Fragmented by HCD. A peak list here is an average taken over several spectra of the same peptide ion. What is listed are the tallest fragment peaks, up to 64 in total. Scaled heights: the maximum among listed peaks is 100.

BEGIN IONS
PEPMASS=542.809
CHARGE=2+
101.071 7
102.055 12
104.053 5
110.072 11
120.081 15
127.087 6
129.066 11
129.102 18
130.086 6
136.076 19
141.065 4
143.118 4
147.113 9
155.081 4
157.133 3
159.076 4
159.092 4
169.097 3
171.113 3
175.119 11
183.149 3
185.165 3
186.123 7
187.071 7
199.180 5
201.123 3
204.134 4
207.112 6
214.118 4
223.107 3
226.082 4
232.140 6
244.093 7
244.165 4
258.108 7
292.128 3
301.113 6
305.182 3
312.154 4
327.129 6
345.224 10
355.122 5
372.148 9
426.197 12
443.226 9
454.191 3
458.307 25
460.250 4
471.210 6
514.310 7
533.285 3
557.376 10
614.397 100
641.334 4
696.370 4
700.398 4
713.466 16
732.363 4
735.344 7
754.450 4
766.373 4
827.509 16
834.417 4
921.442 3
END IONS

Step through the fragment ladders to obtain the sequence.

Precursor record: m/z 542.809 | charge 2+ | neutral mass 1083.603 Da.

The y-ion series, read from the C-terminus, with a start of 19.018 (water plus a proton):
y2 232.140: +213.122 = tentatively G + R, or N + V, order unknown
y3 345.224: +113.084 = L/I
y4 458.307: +113.083 = L/I
y5 557.376: +99.069 = V
y6 614.397: +57.021 = G
y7 713.466: +99.069 = V
y8 827.509: +114.043 = N
Difference between MH+ and the last y ion: 257.10 = tentatively A + W, or E + Q, order unknown

b ladder as read from the N-terminus, with a proton (1.007) as the base:
b(n) 129.066: +128.059 = tentatively Q, or A + G, order unknown
b(n) 258.108: +129.042 = E
b(n) 372.148: +114.040 = N

Putting the steps together: [128.059 Da]ENVGVLL[213.122 Da]. This is not a full sequence. Mass does not tell L from I, so L stands for either.

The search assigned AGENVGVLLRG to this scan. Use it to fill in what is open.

128.059 Da is AG, whose residues add up to 128.059.
213.122 Da is RG, whose residues add up to 213.123.
Calculated mass 1083.604 Da; observed 1083.603 Da.

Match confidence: confident
Assigned peaks:
101.071: a2
102.055: imm(E)
129.066: b2
159.076: int(GE-CO)
186.123: int(NV-CO)
187.071: int(GE)
214.118: int(NV)
226.082: int(EN-H2O)
232.140: y2
244.093: int(EN)
258.108: b3
301.113: int(GEN)
345.224: y3
355.122: b4-NH3
372.148: b4
454.191: b5-NH3
458.307: y4
557.376: y5
614.397: y6
713.466: y7
827.509: y8